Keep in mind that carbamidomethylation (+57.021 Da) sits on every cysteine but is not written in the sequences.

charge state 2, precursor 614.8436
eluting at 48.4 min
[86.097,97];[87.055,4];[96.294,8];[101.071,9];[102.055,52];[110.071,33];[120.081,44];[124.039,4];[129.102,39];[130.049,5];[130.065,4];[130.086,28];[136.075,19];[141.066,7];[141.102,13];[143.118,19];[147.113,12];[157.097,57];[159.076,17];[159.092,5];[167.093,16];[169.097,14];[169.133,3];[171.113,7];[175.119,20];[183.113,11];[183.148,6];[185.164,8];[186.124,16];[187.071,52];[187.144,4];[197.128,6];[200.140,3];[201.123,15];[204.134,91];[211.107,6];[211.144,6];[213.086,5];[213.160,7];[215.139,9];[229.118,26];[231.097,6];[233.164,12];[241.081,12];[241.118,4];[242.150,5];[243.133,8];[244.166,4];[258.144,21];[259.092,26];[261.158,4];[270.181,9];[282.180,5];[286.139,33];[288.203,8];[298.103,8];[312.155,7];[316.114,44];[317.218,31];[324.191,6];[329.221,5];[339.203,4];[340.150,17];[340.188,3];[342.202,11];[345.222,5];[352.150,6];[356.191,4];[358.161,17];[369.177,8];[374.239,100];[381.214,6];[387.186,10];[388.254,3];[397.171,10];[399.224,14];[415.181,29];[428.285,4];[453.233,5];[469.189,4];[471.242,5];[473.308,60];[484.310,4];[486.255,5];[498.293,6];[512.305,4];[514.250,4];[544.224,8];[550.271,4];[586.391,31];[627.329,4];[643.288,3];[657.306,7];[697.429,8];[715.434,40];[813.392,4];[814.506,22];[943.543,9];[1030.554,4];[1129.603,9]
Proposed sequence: no reliable match
Observed mass: 1227.673 Da

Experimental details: The sample was obtained from Escherichia coli. Proteins were subjected to digestion with trypsin. Spectra were recorded on Q Exactive using HCD fragmentation.